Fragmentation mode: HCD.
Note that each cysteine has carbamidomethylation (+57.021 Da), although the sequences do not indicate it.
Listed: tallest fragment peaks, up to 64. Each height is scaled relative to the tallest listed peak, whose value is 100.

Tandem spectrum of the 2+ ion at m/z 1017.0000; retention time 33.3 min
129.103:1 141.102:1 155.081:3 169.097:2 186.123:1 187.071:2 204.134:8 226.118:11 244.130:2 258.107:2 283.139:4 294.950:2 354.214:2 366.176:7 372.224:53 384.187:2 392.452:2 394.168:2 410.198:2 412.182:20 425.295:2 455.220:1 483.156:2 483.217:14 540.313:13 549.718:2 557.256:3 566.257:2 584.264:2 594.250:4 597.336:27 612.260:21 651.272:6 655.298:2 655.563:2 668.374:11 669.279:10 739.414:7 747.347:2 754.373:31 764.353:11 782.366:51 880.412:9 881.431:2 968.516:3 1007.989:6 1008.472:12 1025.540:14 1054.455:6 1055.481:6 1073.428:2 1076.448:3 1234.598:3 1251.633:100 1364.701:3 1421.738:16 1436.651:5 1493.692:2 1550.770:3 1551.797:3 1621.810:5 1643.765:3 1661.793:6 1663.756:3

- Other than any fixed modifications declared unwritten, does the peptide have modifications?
  None.

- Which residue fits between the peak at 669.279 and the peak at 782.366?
  Difference 113.087, in line with leucine or isoleucine (L/I) (residue mass 113.084).

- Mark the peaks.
  204.134 -> y2, 372.224 -> y4, 540.313 -> y6, 597.336 -> y7, 668.374 -> y8, 739.414 -> y9, 968.516 -> y11, 1025.540 -> y12, 1251.633 -> y14, 1364.701 -> y15, 1421.738 -> y16, 1550.770 -> y17, 1621.810 -> y18, 155.081 -> b2, 226.118 -> b3, 283.139 -> b4, 412.182 -> b5, 483.217 -> b6, 612.260 -> b7, 669.279 -> b8, 782.366 -> b9, 1008.472 -> b11, 1436.651 -> b16, 1493.692 -> b17, 1661.793 -> b19, 129.103 -> y1-H2O, 186.123 -> y2-H2O, 354.214 -> y4-H2O, 1234.598 -> y14-NH3, 394.168 -> b5-H2O, 594.250 -> b7-H2O, 651.272 -> b8-H2O, 764.353 -> b9-H2O, 1643.765 -> b19-H2O, 384.187 -> a5, 584.264 -> a7, 754.373 -> a9, 1007.989 -> p-H2O++, 141.102 -> int. PA-CO, 169.097 -> int. PA, 187.071 -> int. GE, 258.107 -> int. AGE

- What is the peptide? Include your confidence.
  1) PGAGEAEGLPEGTQAAGPAPAGK (prob. 99%)

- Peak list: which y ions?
  y2, y4, y6, y7, y8, y9, y11, y12, y14, y15, y16, y17 and y18.

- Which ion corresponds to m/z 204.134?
  m/z 204.134: y2, the last 2 residues (GK), charge 1+.